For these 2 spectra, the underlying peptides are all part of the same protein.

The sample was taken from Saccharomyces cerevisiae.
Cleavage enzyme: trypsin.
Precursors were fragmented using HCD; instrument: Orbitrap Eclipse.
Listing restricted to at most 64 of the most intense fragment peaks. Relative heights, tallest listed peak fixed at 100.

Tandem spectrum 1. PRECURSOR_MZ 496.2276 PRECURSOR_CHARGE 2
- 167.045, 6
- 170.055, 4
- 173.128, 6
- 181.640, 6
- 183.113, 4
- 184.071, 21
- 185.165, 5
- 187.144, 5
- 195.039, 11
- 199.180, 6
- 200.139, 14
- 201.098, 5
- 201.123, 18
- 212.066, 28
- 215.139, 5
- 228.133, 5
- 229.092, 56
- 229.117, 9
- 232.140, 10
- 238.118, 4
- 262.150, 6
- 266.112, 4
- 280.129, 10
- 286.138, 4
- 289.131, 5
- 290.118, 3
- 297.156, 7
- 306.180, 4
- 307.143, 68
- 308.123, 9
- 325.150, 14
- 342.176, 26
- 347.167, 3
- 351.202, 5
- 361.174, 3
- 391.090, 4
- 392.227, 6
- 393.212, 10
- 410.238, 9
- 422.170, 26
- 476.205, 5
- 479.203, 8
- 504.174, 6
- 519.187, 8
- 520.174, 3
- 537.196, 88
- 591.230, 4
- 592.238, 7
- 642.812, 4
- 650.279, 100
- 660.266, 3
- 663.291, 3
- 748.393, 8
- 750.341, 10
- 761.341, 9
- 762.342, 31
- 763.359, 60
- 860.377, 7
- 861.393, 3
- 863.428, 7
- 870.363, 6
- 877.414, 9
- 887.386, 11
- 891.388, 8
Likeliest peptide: NNLIDDC[Carbamidomethyl]K
Chance of being right: 0.99
Identified fragments: 200.139 int(NL-CO) | 201.098 a(2) | 201.123 int(ID-CO) | 212.066 b(2)-NH3 | 228.133 int(NL) | 229.092 b(2) | 229.117 int(ID) | 289.131 y(2)-H2O | 290.118 y(2)-NH3 | 307.143 y(2) | 325.150 b(3)-NH3 | 342.176 b(3) | 391.090 int(DDC[Carbamidomethyl]) | 422.170 y(3) | 504.174 int(IDDC[Carbamidomethyl]) | 519.187 y(4)-H2O | 520.174 y(4)-NH3 | 537.196 y(4) | 650.279 y(5) | 763.359 y(6) | 860.377 y(7)-NH3

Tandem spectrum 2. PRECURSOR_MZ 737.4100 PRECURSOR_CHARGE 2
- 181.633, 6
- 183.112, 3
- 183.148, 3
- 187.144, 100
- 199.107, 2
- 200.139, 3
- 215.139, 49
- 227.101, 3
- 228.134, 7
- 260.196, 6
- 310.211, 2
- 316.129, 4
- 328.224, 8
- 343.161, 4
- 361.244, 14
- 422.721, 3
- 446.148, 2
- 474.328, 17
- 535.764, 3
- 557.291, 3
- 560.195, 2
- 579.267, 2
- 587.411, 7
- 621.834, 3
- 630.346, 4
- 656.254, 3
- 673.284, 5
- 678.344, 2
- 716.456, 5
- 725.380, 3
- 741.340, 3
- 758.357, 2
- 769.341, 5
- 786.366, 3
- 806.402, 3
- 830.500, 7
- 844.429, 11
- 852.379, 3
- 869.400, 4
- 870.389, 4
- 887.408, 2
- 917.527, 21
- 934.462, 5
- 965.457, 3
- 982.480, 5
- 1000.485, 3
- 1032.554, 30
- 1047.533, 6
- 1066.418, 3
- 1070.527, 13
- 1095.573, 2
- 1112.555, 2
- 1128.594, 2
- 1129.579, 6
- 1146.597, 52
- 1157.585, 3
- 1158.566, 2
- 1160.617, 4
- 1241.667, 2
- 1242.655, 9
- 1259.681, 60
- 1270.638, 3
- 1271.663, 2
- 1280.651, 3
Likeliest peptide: TILNDSNEILTIK
Chance of being right: 0.99
Identified fragments: 187.144 a(2) | 200.139 int(LN-CO) | 215.139 b(2) | 228.134 int(LN) | 260.196 y(2) | 310.211 b(3)-H2O | 328.224 b(3) | 343.161 int(LND) | 361.244 y(3) | 446.148 int(DSNE) | 474.328 y(4) | 557.291 b(5) | 587.411 y(5) | 621.834 y(11)-NH3^2 | 630.346 y(11)^2 | 716.456 y(6) | 741.340 b(7)-NH3 | 830.500 y(7) | 869.400 b(8)-H2O | 870.389 b(8)-NH3 | 887.408 b(8) | 917.527 y(8) | 982.480 b(9)-H2O | 1000.485 b(9) | 1032.554 y(9) | 1095.573 b(10)-H2O | 1128.594 y(10)-H2O | 1129.579 y(10)-NH3 | 1146.597 y(10) | 1241.667 y(11)-H2O | 1242.655 y(11)-NH3 | 1259.681 y(11)
Further peaks fit a co-eluting peptide: WELLQQVDTSTR [z=2] - 316.129 b(2) | 678.344 y(6) | 806.402 y(7) | 934.462 y(8) | 1047.533 y(9) | 1160.617 y(10)

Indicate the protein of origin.
Vacuolar membrane protein PEP3 (PEP3, P27801).

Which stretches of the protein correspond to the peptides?
NNLIDDCK (699-706), TILNDSNEILTIK (747-759).

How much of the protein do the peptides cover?
Coverage: 21 of 918 residues, 2%.